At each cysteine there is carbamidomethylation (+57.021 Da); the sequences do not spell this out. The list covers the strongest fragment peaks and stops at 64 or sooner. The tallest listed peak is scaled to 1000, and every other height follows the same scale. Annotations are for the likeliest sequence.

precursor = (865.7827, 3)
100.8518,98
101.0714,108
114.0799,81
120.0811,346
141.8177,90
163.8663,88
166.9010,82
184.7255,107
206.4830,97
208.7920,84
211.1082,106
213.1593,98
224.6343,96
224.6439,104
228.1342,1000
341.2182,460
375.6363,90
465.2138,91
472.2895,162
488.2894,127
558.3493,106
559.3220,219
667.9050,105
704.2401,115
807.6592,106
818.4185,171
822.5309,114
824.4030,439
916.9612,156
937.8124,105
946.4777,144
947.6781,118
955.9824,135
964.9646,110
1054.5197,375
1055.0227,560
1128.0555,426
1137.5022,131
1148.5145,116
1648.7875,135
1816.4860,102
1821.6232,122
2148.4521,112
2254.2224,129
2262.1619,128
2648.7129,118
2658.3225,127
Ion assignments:
- 101.07: imm. Q
- 120.08: imm. F
- 211.11: b2-NH3
- 228.13: b2
- 341.22: b3
- 472.29: y4
- 488.29: b4
- 559.32: y5
- 818.42: y7
- 824.40: y14^2
- 916.96: y16^2
- 946.48: y8
- 1054.52: y18^2
- 1055.02: y18^2 isotope
- 1128.06: y19^2
Plausible peptides: {"LNLFFQGKPPFMTQQQMSPLSR": "90%"}
Modified residues: none
Formula: C118H183N31O31S2
Calculated monoisotopic mass: 2594.3138 Da
Mass error: +4.8 ppm
Intensity explained: 58%
Bond coverage: 9 of 21
Protein: Citron Rho-interacting kinase (CIT, O14578)
Taxon: Homo sapiens
Measured neutral mass: 2594.326 Da
Order not fixed by the main ion series: L1-N2, F5-Q6, G7-K8, P9-Q14, Q16-M17, P19-R22

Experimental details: Species of origin: Homo sapiens. The digestion used trypsin. Precursor fragmentation: HCD.